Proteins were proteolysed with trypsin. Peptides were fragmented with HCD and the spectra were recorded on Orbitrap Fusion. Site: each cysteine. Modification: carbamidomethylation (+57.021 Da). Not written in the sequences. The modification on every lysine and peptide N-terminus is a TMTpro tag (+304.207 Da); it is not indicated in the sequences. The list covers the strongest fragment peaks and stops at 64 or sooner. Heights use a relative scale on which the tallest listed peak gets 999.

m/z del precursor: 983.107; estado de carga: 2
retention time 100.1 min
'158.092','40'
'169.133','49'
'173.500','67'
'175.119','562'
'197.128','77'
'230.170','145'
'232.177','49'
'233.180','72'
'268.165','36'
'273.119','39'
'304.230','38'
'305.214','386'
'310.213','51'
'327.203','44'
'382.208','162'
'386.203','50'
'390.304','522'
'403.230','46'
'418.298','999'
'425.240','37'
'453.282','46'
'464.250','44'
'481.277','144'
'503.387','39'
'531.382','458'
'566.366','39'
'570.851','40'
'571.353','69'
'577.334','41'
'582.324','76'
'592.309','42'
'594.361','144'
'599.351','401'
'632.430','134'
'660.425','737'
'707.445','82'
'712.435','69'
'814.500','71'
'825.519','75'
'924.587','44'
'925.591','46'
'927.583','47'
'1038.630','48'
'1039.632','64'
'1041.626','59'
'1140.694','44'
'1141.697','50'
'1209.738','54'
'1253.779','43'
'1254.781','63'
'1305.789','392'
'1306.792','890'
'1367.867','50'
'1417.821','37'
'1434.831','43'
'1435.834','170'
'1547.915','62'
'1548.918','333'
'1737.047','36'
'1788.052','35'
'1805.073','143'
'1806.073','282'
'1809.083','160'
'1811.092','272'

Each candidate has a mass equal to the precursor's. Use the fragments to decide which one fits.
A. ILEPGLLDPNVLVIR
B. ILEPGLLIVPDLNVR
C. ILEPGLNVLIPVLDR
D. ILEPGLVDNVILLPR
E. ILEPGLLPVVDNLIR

Candidate C. Totals of matched b and y ions: 10 for A, 10 for B, 18 for C, 11 for D and 10 for E.

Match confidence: secure
Peak assignments: [(418.298, "b1"), (660.425, "b3"), (175.119, "y1"), (390.304, "a1"), (531.382, "b2"), (599.351, "y5"), (1305.789, "y12"), (305.214, "intact tag"), (382.208, "int(PGLN)"), (481.277, "int(PGLNV)"), (594.361, "int(PGLNVL)"), (632.430, "a3"), (197.128, "int(PV)"), (582.324, "y5-NH3"), (825.519, "y7"), (814.500, "b5"), (712.435, "y6"), (1254.781, "b9 isotope"), (1547.915, "y14"), (1041.626, "b7"), (310.213, "int(IPV)"), (1141.697, "b8 isotope"), (386.203, "y3-NH3"), (169.133, "int(PV-CO)"), (1038.630, "y9"), (927.583, "b6"), (925.591, "y8 isotope"), (403.230, "y3"), (924.587, "y8"), (1140.694, "b8"), (327.203, "int(LNV)"), (1434.831, "y13"), (1253.779, "b9"), (158.092, "y1-NH3"), (273.119, "y2-NH3"), (503.387, "a2"), (425.240, "int(PVLD)"), (268.165, "int(PGL)")]